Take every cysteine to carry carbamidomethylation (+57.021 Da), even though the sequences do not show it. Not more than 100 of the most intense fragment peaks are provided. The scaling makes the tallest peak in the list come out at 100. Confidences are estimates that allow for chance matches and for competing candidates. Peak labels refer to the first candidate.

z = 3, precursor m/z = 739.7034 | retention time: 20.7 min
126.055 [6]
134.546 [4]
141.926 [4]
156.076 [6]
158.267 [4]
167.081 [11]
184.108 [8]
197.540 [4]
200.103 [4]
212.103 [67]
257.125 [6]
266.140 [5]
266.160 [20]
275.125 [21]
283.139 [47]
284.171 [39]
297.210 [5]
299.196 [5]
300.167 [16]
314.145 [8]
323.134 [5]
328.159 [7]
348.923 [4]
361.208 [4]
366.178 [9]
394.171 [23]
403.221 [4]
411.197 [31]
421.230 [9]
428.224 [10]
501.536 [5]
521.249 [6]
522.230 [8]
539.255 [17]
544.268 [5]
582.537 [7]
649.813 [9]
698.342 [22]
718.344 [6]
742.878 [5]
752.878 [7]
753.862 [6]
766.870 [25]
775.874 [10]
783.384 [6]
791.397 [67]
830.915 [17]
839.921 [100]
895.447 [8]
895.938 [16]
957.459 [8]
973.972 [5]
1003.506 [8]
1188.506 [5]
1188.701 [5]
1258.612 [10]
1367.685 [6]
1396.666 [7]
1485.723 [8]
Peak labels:
y2	284.171
y3	421.230
y8	957.459
y12^2	742.878
y13^2	791.397
y14^2	839.921
y17^2	1003.506
b2	212.103
b3	283.139
b4	411.197
b5	539.255
y2-H2O	266.160
y3-H2O	403.221
y14-H2O^2	830.915
y15-NH3^2	895.447
b4-NH3	394.171
b5-H2O	521.249
b5-NH3	522.230
a2	184.108
int AQ	200.103
int QQ	257.125
int HH	275.125
int NAQ	314.145
int AQQ	328.159
int RPSS	428.224
Plausible peptides: {"PNAQQPPPHHRPSSQHHHK": "99%"}
Modifications: none
Explained intensity: 68%
Cleavages seen: 9 of 18
Order not shown by the fragments: P1-N2, P8-R11, P12-H16, H18-K19

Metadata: The proteins underwent trypsin digestion. Instrument | Orbitrap Fusion.